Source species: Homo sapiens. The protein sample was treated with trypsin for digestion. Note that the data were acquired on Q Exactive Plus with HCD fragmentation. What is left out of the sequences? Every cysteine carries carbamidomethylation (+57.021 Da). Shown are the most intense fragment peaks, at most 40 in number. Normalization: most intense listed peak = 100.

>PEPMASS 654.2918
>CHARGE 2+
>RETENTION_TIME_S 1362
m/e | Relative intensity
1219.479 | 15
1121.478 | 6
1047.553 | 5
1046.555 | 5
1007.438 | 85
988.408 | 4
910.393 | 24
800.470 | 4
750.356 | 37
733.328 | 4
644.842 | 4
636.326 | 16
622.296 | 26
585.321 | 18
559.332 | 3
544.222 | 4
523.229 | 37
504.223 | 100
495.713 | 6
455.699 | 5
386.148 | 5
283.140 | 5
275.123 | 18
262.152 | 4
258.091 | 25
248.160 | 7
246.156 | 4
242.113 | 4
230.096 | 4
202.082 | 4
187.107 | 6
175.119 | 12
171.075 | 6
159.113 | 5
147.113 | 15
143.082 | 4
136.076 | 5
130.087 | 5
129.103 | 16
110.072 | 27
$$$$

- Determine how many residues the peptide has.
  A total of 11 residues.

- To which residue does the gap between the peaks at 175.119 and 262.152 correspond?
  That is a gap of 87.033, so it matches serine (S) (residue mass 87.032).

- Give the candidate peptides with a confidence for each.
  VSNPCQVTCSR 99%

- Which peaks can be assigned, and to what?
  175.119 [y1+], 262.152 [y2+], 523.229 [y4+], 622.296 [y5+], 750.356 [y6+], 910.393 [y7+], 455.699 [y7++], 1007.438 [y8+], 504.223 [y8++], 1121.478 [y9+], 187.107 [b2+], 733.328 [y6-NH3+], 495.713 [y8-NH3++], 283.140 [b3-H2O+], 159.113 [a2+], 202.082 [SN internal], 230.096 [PC-CO internal], 258.091 [PC internal], 386.148 [PCQ internal]

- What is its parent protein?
  Keratin-associated protein 11-1 (KRTAP11-1, Q8IUC1), residues 77 to 87.

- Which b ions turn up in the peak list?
  b2.